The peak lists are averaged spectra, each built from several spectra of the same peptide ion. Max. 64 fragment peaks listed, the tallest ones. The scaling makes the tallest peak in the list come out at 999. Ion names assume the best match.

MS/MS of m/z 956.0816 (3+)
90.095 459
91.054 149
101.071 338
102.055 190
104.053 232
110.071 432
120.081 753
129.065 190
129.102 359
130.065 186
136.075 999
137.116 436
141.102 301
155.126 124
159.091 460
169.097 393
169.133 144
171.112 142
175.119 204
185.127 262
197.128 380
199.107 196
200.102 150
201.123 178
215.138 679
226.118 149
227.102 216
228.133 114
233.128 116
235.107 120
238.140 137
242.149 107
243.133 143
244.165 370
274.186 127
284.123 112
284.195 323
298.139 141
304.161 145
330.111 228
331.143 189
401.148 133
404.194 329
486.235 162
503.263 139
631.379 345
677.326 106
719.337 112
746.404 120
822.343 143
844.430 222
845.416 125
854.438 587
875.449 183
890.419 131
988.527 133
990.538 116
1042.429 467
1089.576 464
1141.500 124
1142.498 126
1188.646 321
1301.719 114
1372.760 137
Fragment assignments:
ion	m/z
y2 +PK	244.165
y3 +C(cam)	404.194
y4 +V	503.263
y6 +SE	719.337
y7 +C	822.343
y9 +GY	1042.429
y10 +V	1141.500
b3 +MAQ	331.143
y1-18	129.102
y4-17	486.235
internal FVG	304.161
Q immonium	101.071
E immonium	102.055
M immonium	104.053
F immonium	120.081
Y immonium	136.075
W immonium	159.091
y10 iso1	1142.498
Sequence: MAQLNSQN(deam)GVWSC(cam)TFVGYCSEVC(cam)PK (leaning, 75%) / MAQLN(deam)SQNGVWSC(cam)TFVGYCSEVC(cam)PK (doubtful, 15%)

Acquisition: Source organism: Escherichia coli. Fragmentation was carried out by HCD.